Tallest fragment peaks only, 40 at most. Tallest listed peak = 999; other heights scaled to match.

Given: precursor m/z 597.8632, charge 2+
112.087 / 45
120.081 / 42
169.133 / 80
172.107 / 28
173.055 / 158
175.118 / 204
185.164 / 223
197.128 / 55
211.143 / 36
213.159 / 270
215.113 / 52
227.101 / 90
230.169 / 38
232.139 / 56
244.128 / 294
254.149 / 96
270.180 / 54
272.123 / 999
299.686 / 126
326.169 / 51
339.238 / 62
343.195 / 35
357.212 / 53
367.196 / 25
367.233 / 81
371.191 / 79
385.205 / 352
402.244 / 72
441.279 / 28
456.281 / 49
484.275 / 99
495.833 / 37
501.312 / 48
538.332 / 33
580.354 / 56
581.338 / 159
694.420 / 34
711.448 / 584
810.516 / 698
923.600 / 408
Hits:
#1 DGVIVIPVGLGR	0.99
PTMs: none | Chemical formula: C54H95N15O15 | Bonds covered: 9 of 11 | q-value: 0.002 | Organism: Nematostella vectensis
Ion assignments: 112.09 R-NH3 immonium; 169.13 internal PV-CO; 173.06 b2; 175.12 y1; 185.16 internal VI-CO; 197.13 internal PV; 211.14 internal IP; 213.16 internal VI; 215.11 y2-NH3; 232.14 y2; 244.13 a3; 254.15 internal PVG; 270.18 internal GVI; 272.12 b3; 299.69 y6++; 357.21 a4; 367.20 b4-H2O; 367.23 internal IPVG; 385.21 b4; 402.24 y4; 456.28 a5; 484.28 b5; 501.31 y5; 581.34 y6-NH3; 711.45 y7; 810.52 y8; 923.60 y9

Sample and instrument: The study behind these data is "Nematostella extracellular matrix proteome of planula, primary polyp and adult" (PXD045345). The sample was obtained from Nematostella vectensis. The sample: material: decellularized mesoglea (extracellular matrix). The proteins were cleaved with trypsin. Run on Q Exactive.